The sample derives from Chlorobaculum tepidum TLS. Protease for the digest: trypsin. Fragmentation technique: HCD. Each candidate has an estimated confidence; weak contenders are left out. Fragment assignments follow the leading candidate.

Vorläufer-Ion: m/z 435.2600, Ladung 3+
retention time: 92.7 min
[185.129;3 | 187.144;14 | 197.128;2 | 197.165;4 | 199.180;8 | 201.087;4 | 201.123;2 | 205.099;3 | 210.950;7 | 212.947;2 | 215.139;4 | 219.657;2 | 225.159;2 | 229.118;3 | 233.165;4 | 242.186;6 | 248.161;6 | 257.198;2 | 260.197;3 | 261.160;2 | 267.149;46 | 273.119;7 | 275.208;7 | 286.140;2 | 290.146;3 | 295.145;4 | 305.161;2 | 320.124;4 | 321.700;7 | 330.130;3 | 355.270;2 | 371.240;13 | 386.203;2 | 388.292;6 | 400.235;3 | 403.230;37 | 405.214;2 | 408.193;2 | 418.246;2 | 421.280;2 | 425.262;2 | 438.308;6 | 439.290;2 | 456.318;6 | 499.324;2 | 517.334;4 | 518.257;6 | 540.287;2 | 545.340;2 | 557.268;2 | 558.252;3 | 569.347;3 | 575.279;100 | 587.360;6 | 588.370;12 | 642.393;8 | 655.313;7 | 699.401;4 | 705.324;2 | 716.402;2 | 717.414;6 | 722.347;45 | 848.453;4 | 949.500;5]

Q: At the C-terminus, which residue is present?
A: Lysine (K)

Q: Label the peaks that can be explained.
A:
275.208  y2
388.292  y3
517.334  y4
588.370  y5
717.414  y6
848.453  y7
949.500  y8
242.186  b2
355.270  b3
456.318  b4
587.360  b5
716.402  b6
257.198  y2-H2O
499.324  y4-H2O
699.401  y6-H2O
225.159  b2-NH3
438.308  b4-H2O
439.290  b4-NH3
219.657  b4-H2O++
569.347  b5-H2O

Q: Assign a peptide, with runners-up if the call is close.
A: KLLTMEAELKK
ID confidence: high, 99%

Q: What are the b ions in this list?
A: b2, b3, b4, b5 and b6.

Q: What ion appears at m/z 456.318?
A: The identity of the m/z 456.318 peak is b4: the first 4 residues (KLLT), charge 1+.

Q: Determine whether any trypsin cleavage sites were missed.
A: No cut occurred after K1 and K10, so the count is 2.